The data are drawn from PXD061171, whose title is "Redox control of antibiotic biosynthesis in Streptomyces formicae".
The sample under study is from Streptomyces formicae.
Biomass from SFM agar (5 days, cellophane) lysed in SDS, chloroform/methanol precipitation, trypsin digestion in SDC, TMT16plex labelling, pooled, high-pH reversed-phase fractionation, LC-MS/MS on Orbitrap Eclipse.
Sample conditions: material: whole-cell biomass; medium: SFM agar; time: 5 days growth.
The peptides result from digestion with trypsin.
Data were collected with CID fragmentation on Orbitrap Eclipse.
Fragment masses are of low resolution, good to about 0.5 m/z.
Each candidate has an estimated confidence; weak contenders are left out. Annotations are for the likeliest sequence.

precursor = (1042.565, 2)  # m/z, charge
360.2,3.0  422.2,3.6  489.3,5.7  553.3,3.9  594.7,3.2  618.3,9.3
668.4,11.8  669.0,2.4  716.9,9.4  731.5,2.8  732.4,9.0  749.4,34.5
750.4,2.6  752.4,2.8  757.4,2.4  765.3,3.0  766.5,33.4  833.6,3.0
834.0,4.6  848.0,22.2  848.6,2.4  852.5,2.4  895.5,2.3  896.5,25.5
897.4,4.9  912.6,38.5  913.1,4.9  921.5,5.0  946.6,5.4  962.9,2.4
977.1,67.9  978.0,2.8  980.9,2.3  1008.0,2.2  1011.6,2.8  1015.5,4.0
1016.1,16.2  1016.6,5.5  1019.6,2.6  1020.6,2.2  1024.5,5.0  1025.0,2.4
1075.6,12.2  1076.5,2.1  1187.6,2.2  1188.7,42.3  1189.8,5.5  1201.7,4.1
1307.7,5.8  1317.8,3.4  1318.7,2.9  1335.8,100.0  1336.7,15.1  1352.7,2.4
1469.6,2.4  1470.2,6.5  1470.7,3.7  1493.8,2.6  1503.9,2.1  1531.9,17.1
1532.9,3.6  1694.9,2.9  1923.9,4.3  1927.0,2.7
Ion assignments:
y4	553.3
y6	749.4
y7	896.5
y11	1352.7
b4	732.4
b5	833.6
b6	946.6
b7	1075.6
b8	1188.7
b9	1335.8
b9++	668.4
b10++	716.9
b11	1531.9
b11++	766.5
b12	1694.9
b12++	848.0
b13++	912.6
b14++	977.1
y6-H2O	731.5
b9-H2O	1317.8
a9	1307.7
a11	1503.9
y6 iso1	750.4
y7 iso1	897.4
b7 iso1	1076.5
b8 iso1	1189.8
b9 iso1	1336.7
b11 iso1	1532.9
ID: [+304.2071]-VRGDTIEIFPVYEEL
Reliability: 99%
PTMs: a TMTpro tag on the N-terminus; Theoretical neutral mass: 2083.1162 Da; Matched intensity: 78%; Cleavages seen: 11 of 14; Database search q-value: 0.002; Organism: Streptomyces formicae; Cleavage: one end was not made by the enzyme; Order taken from the database: V1-D4